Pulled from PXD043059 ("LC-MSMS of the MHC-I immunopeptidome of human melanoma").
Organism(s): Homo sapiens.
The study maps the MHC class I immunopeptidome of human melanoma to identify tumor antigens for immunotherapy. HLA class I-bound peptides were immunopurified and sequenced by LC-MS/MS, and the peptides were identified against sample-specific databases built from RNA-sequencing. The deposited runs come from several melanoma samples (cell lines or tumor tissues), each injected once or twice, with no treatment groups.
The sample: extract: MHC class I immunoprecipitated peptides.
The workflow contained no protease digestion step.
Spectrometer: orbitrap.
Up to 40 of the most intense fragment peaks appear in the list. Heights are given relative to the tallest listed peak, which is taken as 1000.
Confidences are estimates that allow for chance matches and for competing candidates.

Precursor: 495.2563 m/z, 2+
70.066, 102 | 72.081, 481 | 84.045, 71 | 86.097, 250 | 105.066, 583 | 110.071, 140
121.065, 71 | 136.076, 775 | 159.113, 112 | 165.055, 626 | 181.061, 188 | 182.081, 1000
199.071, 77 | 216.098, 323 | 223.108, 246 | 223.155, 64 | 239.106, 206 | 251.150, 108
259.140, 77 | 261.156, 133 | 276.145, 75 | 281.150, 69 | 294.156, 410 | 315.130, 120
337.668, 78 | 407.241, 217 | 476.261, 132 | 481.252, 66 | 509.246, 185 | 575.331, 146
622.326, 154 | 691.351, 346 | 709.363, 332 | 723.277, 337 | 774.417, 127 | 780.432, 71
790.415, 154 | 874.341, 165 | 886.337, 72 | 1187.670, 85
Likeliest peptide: SQGVHISVY (almost certain, 99%)
Precursor mass error: +0.3 ppm
Share of listed intensity explained: 60%
Cleavages seen: 5 of 8
Source protein: U4/U6 small nuclear ribonucleoprotein Prp3 (PRPF3, O43395)
Taxon: Homo sapiens
Measured neutral mass: 988.498 Da
Stretches of unproven order: S1-Q2, G3-H5
Ions assigned:
70.066, 102 = n/a | 72.081, 481 = V immonium | 84.045, 71 = Q-17 immonium | 86.097, 250 = L/I immonium | 105.066, 583 = n/a | 110.071, 140 = H immonium
121.065, 71 = n/a | 136.076, 775 = Y immonium | 159.113, 112 = n/a | 165.055, 626 = n/a | 181.061, 188 = n/a | 182.081, 1000 = y1
199.071, 77 = b2-17 | 216.098, 323 = b2 | 223.108, 246 = n/a | 223.155, 64 = int. HI-28 | 239.106, 206 = n/a | 251.150, 108 = int. HI
259.140, 77 = n/a | 261.156, 133 = n/a | 276.145, 75 = n/a | 281.150, 69 = y2 | 294.156, 410 = int. GVH | 315.130, 120 = n/a
337.668, 78 = n/a | 407.241, 217 = int. GVHI | 476.261, 132 = n/a | 481.252, 66 = a5 | 509.246, 185 = b5 | 575.331, 146 = n/a
622.326, 154 = b6 | 691.351, 346 = b7-18 | 709.363, 332 = b7 | 723.277, 337 = n/a | 774.417, 127 = y7 | 780.432, 71 = n/a
790.415, 154 = b8-18 | 874.341, 165 = n/a | 886.337, 72 = n/a | 1187.670, 85 = n/a